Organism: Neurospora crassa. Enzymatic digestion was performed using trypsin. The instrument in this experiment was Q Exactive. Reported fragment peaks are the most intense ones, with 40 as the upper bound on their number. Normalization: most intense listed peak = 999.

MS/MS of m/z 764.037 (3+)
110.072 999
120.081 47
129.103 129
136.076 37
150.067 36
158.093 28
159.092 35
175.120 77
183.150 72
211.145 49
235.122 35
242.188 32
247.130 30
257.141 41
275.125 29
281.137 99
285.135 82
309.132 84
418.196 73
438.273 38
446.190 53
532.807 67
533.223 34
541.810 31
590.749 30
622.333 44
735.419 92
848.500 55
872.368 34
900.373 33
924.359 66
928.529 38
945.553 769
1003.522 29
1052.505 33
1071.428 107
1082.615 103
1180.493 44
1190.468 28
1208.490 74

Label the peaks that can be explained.
175.120  y(1)
622.333  y(5)
735.419  y(6)
848.500  y(7)
945.553  y(8)
1082.615  y(9)
541.810  y(9)²⁺
309.132  b(4)
446.190  b(5)
533.223  b(6)
924.359  b(9)
1071.428  b(10)
1208.490  b(11)
158.093  y(1)-NH3
928.529  y(8)-NH3
1190.468  b(11)-H2O
281.137  a(4)
418.196  a(5)
1180.493  a(11)
183.150  internal PI-CO
211.145  internal PI
247.130  internal HH-CO
257.141  internal FH-CO
275.125  internal HH
285.135  internal FH
438.273  internal PILN
110.072  immonium H
120.081  immonium F
136.076  immonium Y

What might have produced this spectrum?
GGGHHSFEDFHHPILNLYGR
Estimated probability: 0.99
Runners-up: none in contention

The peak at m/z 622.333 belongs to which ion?
The ion y(5) gives the peak at m/z 622.333; it corresponds to the last 5 residues (NLYGR), charge 1+.

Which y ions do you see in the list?
y1, y5, y6, y7, y8 and y9.

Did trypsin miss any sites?
None present.

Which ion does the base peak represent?
Peak m/z 110.072 -> immonium H: the immonium ion of histidine.